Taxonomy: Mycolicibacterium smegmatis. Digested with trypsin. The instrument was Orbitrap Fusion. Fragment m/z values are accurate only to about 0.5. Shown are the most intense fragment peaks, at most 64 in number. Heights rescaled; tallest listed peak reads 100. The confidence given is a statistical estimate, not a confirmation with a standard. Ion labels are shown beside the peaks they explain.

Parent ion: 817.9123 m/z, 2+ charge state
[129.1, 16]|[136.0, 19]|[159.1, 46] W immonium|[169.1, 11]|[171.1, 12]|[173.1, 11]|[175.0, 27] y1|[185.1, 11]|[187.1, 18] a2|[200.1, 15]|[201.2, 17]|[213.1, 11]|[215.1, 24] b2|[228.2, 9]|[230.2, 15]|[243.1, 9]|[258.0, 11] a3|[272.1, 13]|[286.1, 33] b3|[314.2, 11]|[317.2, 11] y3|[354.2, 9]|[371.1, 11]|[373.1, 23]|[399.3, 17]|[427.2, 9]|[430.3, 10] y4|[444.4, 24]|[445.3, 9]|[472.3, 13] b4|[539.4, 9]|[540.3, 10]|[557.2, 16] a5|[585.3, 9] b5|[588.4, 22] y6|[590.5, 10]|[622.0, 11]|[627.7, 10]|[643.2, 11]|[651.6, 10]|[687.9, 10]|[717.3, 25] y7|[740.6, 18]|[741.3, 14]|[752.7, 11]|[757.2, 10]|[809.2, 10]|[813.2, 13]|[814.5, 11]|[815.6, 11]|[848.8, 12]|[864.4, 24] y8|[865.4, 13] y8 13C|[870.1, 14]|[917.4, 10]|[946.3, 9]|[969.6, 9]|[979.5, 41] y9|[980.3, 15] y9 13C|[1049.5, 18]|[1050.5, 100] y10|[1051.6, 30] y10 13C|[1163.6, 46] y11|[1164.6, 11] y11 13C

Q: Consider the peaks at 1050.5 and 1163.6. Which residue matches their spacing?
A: It works out to 113.1, which fits leucine or isoleucine (L/I) (residue mass 113.1).

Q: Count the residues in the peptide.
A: It has 15 residues.

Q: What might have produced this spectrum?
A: {"VDAWLADFESALAAR": 0.99}